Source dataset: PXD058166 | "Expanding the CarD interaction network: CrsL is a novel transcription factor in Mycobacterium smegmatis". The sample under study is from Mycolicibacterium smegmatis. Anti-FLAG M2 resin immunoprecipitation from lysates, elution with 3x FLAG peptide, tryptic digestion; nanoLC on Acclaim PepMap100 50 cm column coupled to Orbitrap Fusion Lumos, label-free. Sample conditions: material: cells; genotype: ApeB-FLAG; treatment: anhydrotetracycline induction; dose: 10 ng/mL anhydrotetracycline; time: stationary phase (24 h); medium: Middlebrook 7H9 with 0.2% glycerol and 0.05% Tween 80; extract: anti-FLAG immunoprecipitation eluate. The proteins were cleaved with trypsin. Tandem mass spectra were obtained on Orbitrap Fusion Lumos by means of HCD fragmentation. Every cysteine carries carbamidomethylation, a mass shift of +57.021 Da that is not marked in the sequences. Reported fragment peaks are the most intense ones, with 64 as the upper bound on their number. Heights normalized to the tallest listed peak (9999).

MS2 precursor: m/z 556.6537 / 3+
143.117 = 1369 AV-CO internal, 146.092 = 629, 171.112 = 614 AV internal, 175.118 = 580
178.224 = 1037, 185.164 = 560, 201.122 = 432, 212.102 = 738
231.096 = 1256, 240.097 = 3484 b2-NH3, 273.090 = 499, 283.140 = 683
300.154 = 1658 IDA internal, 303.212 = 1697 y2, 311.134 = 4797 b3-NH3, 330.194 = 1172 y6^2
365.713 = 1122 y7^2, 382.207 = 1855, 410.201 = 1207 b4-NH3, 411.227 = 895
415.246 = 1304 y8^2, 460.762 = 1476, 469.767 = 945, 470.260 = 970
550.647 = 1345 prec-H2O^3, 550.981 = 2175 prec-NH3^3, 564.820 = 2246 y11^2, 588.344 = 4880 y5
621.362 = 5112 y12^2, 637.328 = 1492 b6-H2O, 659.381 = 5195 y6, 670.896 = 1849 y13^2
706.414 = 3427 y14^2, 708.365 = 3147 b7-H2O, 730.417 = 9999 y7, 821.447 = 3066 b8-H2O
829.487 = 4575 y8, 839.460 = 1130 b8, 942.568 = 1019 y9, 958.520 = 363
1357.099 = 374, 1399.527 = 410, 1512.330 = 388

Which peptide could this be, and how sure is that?
  QQAVIDALVAAGIDRK (prob. 99%)

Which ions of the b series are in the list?
b8.

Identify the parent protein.
LpqG protein (MSMEG_6109, A0R592), residues 84 to 99.

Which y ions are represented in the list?
y2, y5, y6, y7, y8, y9, y11, y12, y13 and y14.

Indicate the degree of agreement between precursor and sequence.
The calculated m/z comes out at 556.6528, for an error of +1.6 ppm.